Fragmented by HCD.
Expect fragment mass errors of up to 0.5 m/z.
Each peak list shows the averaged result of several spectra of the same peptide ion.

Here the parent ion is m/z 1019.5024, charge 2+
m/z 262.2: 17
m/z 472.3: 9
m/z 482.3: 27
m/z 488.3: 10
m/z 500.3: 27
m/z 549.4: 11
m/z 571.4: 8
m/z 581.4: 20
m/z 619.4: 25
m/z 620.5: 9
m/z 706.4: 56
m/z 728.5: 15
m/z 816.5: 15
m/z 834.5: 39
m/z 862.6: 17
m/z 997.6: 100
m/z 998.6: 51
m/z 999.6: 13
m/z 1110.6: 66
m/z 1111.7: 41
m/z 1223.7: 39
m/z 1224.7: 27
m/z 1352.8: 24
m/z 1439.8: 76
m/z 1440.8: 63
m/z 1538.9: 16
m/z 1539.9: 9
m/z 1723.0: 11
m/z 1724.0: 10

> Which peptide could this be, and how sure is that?
VTDPSVSELLYQSAASQDK (confidence 99%)

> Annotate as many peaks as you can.
262.2 (y2), 472.3 (a5), 482.3 (b5-H2O), 500.3 (b5), 571.4 (a6), 581.4 (b6-H2O), 619.4 (y6), 620.5 (y6 isotope), 706.4 (y7), 816.5 (y8-H2O), 834.5 (y8), 997.6 (y9), 998.6 (y9 isotope), 1110.6 (y10), 1111.7 (y10 isotope), 1223.7 (y11), 1224.7 (y11 isotope), 1352.8 (y12), 1439.8 (y13), 1440.8 (y13 isotope), 1538.9 (y14), 1539.9 (y14 isotope), 1723.0 (y16), 1724.0 (y16 isotope)

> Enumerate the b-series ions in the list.
b5.